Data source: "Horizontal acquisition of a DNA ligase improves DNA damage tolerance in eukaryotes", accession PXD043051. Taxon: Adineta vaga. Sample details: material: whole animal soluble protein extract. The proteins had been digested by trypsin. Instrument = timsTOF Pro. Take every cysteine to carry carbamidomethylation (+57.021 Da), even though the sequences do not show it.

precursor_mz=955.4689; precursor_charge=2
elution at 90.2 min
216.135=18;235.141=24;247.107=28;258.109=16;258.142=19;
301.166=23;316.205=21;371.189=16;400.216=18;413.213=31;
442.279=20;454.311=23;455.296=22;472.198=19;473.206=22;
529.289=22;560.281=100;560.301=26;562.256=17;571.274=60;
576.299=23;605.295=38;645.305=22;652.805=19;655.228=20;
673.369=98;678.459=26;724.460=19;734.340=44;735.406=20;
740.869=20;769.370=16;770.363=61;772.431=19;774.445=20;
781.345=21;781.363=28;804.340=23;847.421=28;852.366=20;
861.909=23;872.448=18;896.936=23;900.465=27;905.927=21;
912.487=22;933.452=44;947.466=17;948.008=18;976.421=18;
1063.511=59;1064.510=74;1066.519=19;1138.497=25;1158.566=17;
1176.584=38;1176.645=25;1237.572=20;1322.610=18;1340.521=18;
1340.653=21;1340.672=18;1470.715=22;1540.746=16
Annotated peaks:
413.213 y3
560.281 y4
673.369 y5
772.431 y6
1063.511 y8
1176.584 y9
770.363 y12(2+)
905.927 y15(2+)
371.189 b4
571.274 b6
734.340 b7
847.421 b8
1138.497 b10
1237.572 b11
1158.566 y9-H2O
1322.610 y10-NH3
861.909 y14-NH3(2+)
896.936 y15-H2O(2+)
1064.510 y8+i
ID: VAEAAEYLMCVLFEHK [high, 99%]
Formula: C86H132N20O25S2
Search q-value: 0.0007
Neutral mass: 1908.923 Da
Order taken from the database: A2-A4, A5-E6, M9-C10, E14-K16